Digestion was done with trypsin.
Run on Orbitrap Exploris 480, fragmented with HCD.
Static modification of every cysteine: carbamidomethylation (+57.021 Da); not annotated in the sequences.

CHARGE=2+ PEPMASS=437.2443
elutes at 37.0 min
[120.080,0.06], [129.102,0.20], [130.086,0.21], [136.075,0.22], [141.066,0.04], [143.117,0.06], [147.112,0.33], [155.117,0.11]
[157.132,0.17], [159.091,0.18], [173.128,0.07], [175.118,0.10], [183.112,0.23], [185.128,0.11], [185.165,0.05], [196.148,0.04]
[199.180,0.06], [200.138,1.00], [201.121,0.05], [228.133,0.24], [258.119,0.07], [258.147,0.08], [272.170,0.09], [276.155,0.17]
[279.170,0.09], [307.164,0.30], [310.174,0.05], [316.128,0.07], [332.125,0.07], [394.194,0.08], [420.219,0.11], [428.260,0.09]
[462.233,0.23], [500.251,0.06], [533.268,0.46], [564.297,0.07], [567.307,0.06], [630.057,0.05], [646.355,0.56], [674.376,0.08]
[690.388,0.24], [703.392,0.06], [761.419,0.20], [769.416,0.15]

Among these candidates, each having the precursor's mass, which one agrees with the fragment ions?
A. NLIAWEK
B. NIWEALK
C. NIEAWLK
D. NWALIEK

A, NLIAWEK. Matching b and y ions: 6 for A, 3 for B, 3 for C and 2 for D.

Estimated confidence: 0.98
Peak assignments: 129.10 y1-H2O, 130.09 y1-NH3, 147.11 y1, 157.13 int(IA-CO), 159.09 imm W, 185.13 int(IA), 200.14 a2, 228.13 b2, 258.15 y2-H2O, 276.16 y2, 316.13 int(WE), 462.23 y3, 500.25 int(IAWE), 533.27 y4, 646.36 y5